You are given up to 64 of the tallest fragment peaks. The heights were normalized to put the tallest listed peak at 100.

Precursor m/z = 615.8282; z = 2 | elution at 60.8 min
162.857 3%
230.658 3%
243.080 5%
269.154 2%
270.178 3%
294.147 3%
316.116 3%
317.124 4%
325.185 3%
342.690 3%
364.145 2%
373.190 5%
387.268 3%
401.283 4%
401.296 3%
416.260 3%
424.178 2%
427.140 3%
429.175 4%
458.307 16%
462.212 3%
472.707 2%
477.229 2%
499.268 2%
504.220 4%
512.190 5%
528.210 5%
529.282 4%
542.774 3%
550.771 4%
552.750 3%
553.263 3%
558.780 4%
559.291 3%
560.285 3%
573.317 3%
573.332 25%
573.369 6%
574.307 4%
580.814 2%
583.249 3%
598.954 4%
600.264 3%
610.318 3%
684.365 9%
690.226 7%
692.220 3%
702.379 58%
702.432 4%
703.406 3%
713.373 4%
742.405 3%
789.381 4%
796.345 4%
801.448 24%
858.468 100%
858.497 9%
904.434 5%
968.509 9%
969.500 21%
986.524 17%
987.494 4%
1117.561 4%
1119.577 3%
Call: IMQGVEDAVIR
Probability: 99%
Alternatives: -
PTMs: none
Chemical formula: C52H91N15O17S
Share of listed intensity explained: 65%
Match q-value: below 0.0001
Protein match: Probable T-complex protein 1 subunit theta (cct8, P78921)
Protein positions: 20-30
Organism: Schizosaccharomyces pombe
Observed mass: 1229.642 Da
Order not shown by the fragments: V9-R11
Assignments:
858.468	y8
702.379	y6
573.332	y5
801.448	y7
969.500	y9-NH3
986.524	y9
458.307	y4
968.509	y9-H2O
684.365	y6-H2O
373.190	b3
1117.561	y10
550.771	y10-NH3 2+
529.282	b5
316.116	int EDA
387.268	y3
559.291	y10 2+
342.690	y6-H2O 2+

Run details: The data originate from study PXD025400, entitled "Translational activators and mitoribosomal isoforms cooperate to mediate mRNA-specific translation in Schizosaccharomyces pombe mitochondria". In terms of species, the sample is from Schizosaccharomyces pombe 927. Recorded for this sample: material: mitochondria; extract: anti-cMyc immunoprecipitate. Protease: trypsin. The instrument in this experiment was timsTOF Pro.